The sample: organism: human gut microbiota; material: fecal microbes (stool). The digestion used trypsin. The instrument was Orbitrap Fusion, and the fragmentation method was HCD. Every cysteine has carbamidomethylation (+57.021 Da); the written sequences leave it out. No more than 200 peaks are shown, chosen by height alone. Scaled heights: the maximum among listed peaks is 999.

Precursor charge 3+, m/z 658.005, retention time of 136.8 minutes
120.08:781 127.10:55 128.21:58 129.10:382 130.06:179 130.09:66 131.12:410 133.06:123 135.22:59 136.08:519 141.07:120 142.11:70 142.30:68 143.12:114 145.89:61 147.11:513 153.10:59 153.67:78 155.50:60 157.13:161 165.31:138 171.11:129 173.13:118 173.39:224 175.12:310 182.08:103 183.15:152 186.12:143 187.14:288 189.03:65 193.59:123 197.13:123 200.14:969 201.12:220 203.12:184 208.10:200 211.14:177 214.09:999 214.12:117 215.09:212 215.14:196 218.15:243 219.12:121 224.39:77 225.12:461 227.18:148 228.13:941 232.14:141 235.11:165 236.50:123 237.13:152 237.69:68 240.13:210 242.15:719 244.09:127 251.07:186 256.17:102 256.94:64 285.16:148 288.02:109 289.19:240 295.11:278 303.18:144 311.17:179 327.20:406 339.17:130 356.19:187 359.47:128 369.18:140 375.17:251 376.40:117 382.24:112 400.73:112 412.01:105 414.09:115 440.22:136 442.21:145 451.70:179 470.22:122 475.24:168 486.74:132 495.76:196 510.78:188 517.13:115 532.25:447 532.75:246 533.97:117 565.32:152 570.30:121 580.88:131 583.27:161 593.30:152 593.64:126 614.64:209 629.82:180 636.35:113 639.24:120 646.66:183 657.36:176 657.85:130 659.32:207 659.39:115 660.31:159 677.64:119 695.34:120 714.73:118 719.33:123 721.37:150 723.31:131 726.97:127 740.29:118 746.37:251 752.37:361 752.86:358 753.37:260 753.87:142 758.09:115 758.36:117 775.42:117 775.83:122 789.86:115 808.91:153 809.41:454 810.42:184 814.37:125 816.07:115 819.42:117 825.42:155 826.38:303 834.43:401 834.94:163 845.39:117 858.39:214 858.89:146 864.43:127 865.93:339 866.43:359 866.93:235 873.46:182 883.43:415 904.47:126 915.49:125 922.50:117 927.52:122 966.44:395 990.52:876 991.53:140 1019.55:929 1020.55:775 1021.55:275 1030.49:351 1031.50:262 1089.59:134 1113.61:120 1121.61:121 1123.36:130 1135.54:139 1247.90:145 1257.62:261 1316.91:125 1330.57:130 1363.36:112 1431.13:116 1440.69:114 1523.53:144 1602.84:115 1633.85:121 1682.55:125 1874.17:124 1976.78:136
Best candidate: LQNIM[+15.9949]VNIFHNLDDAAK
Probability: 99%
Formula: C86H138N24O27S
Theoretical neutral mass: 1970.9884 Da
Share of listed intensity explained: 28%
Backbone bonds with an ion: 10 of 16
Residues whose order the peaks leave open: L1-Q2, M5-V6, N7-I8, N11-D14
Assignments:
- 120.08: immonium F
- 129.10: y1-H2O
- 130.09: y1-NH3
- 147.11: y1
- 200.14: y2-H2O
- 201.12: y2-NH3
- 218.15: y2
- 225.12: b2-NH3
- 242.15: b2
- 289.19: y3
- 327.20: int VNI
- 339.17: b3-NH3
- 356.19: b3
- 375.17: int NIM[+15.9949]
- 442.21: y8²⁺
- 746.37: y7
- 752.37: y13²⁺
- 752.86: y13²⁺ 13C
- 753.37: y13²⁺ 13C2
- 753.87: y13²⁺ 13C3
- 808.91: y14²⁺
- 865.93: y15²⁺
- 866.43: y15²⁺ 13C
- 866.93: y15²⁺ 13C2
- 883.43: y8
- 1030.49: y9
- 1031.50: y9 13C
- 1089.59: b9
- 1257.62: y11